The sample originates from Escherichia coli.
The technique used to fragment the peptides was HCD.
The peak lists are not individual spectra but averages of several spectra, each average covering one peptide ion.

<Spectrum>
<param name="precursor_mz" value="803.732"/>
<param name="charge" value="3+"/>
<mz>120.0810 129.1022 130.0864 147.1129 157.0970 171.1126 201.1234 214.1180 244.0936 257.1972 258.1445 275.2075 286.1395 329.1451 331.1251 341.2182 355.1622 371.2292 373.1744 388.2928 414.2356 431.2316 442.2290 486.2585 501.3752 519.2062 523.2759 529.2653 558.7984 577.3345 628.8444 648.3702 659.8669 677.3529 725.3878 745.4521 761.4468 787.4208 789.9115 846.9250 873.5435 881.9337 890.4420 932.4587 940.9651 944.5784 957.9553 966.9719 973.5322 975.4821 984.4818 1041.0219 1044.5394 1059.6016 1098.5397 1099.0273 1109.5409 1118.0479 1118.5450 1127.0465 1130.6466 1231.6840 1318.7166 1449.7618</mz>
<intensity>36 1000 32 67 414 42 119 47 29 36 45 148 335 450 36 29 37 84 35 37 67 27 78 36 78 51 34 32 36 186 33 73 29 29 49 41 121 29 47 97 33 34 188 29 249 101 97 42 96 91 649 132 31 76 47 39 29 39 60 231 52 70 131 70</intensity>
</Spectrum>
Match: [Carbamyl]-IGDISTSNEMSTADAKEDLIKK [99%]
Intensity explained: 84%; Bond coverage: 20 of 21; Protein match: Uncharacterized protein YahO (yahO, P75694); Species: Escherichia coli
Interpreted peaks:
129.1022 a1
130.0864 y1-NH3
147.1129 y1
157.0970 b1
201.1234 internal IS
214.1180 b2
244.0936 internal NE
257.1972 y2-H2O
258.1445 internal KE
275.2075 y2
286.1395 internal GDI
329.1451 b3
331.1251 internal SNE
355.1622 internal KED-H2O
373.1744 internal KED
388.2928 y3
414.2356 a4
442.2290 b4
486.2585 internal KEDL
501.3752 y4
529.2653 b5
659.8669 y12++
725.3878 y13++
745.4521 y6
789.9115 y14++
846.9250 y15++
873.5435 y7
881.9337 y16-NH3++
890.4420 y16++
932.4587 y17-NH3++
940.9651 y17++
944.5784 y8
975.4821 y18-H2O++
984.4818 y18++
1041.0219 y19++
1059.6016 y9
1098.5397 y20++
1099.0273 y20++ 13C
1118.0479 y21-H2O++
1118.5450 y21-NH3++
1127.0465 y21++
1130.6466 y10
1231.6840 y11
1318.7166 y12
1449.7618 y13